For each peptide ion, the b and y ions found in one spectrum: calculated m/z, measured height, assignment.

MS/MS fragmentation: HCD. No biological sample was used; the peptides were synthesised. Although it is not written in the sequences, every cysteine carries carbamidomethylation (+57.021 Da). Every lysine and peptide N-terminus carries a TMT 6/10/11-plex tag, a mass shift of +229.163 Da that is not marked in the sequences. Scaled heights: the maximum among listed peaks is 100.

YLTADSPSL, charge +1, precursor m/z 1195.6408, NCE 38
393.23, 100 (b1)
793.43, 74 (b5)
506.32, 55 (b2)
607.37, 41 (b3)
678.40, 13 (b4)
316.19, 11 (y3)
880.46, 10 (b6)
219.13, 3 (y2)
403.22, 2 (y4)
1064.55, 1 (b8)

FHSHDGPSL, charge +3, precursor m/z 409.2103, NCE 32
455.72, 100 (b6++)
427.21, 57 (b5++)
132.10, 27 (y1)
514.30, 20 (b2)
110.07, 18 (immonium H)
601.33, 18 (b3)
369.70, 14 (b4++)
377.24, 12 (b1)
504.25, 11 (b7++)
547.76, 8 (b8++)
738.39, 5 (b4)
219.13, 4 (y2)
853.42, 4 (b5)
257.65, 3 (b2++)
301.17, 2 (b3++)
910.44, 2 (b6)

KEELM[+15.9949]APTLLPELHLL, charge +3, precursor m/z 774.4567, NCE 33
800.97, 100 (b10++)
744.43, 67 (b9++)
914.02, 28 (b12++)
382.24, 26 (y3)
588.84, 24 (b6++)
687.89, 24 (b8++)
721.42, 19 (y6)
553.32, 18 (b5++)
970.56, 15 (b13++)
423.26, 8 (b3++)
479.80, 7 (b4++)
495.33, 7 (y4)
1145.69, 4 (y10)
1176.67, 4 (b6)
245.19, 3 (y2)
358.74, 3 (b2++)
637.36, 3 (b7++)
834.51, 3 (y7)
845.51, 2 (b3)
958.60, 2 (b4)
1105.63, 2 (b5)
1600.94, 2 (b10)
573.35, 1 (y10++)
1216.73, 1 (y11)
1487.85, 1 (b9)

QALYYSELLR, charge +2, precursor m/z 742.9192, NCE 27
175.12, 100 (y1)
358.23, 87 (b1)
401.29, 63 (y3)
429.27, 48 (b2)
705.41, 42 (b4)
1127.61, 40 (y9)
542.35, 39 (b3)
1084.55, 38 (b7)
943.49, 29 (y7)
1197.64, 21 (b8)
868.48, 20 (b5)
1056.57, 20 (y8)
1310.72, 16 (b9)
780.43, 15 (y6)
288.20, 9 (y2)
955.51, 9 (b6)
617.36, 8 (y5)
530.33, 7 (y4)

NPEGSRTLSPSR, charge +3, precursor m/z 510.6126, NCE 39
480.76, 100 (y9++)
344.21, 78 (b1)
175.12, 69 (y1)
586.32, 55 (b9++)
593.81, 46 (y11++)
570.31, 41 (b3)
446.24, 40 (y4)
678.36, 32 (b11++)
435.74, 30 (b6++)
660.37, 28 (y6)
359.20, 25 (y3)
559.32, 23 (y5)
542.80, 12 (b8++)
627.33, 12 (b4)
486.26, 9 (b7++)
714.36, 6 (b5)
441.27, 4 (b2)
180.11, 3 (y3++)
223.62, 3 (y4++)
262.15, 3 (y2)
452.25, 3 (y8++)
408.74, 2 (y7++)
545.29, 2 (y10++)
634.84, 1 (b10++)

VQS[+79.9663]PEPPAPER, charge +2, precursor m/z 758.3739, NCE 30
666.36, 100 (y6)
892.45, 50 (y8)
850.39, 37 (b5)
329.24, 15 (b1)
175.12, 9 (y1)
457.30, 9 (b2)
401.21, 7 (y3)
1115.53, 4 (b8)
624.30, 2 (b3)
1341.63, 2 (b10)
569.30, 1 (y5)

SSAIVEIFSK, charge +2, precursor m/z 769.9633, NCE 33
588.36, 100 (b4)
475.27, 97 (b3)
816.47, 71 (b6)
610.38, 68 (y3)
463.31, 66 (y2)
687.42, 58 (b5)
317.20, 48 (b1)
376.28, 45 (y1)
723.46, 45 (y4)
852.50, 41 (y5)
951.57, 40 (y6)
404.23, 38 (b2)
929.55, 31 (b7)
1064.66, 13 (y7)
1076.62, 13 (b8)
1222.72, 10 (y9)
1135.69, 8 (y8)
1163.65, 5 (b9)

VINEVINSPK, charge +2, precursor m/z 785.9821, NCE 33
473.33, 100 (y2)
329.24, 92 (b1)
442.32, 48 (b2)
685.41, 47 (b4)
784.48, 45 (b5)
674.40, 43 (y4)
560.36, 34 (y3)
787.49, 34 (y5)
897.56, 22 (b6)
556.37, 18 (b3)
376.28, 16 (y1)
1129.64, 15 (y8)
1242.73, 15 (y9)
886.56, 14 (y6)
1011.60, 13 (b7)
1098.64, 13 (b8)
1015.60, 7 (y7)

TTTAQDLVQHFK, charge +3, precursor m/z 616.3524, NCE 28
523.34, 100 (y2)
660.40, 100 (y3)
847.44, 99 (b6)
330.71, 83 (y3++)
500.81, 58 (y6++)
376.28, 51 (y1)
662.86, 45 (b10++)
960.52, 45 (b7)
788.46, 42 (y4)
1059.59, 34 (b8)
1187.65, 30 (b9)
394.73, 26 (y4++)
444.27, 26 (y5++)
604.35, 22 (b4)
736.39, 17 (b11++)
533.31, 11 (b3)
732.41, 10 (b5)
887.53, 9 (y5)
758.92, 5 (y11++)
558.32, 4 (y7++)
432.27, 3 (b2)
708.40, 3 (y10++)
622.35, 2 (y8++)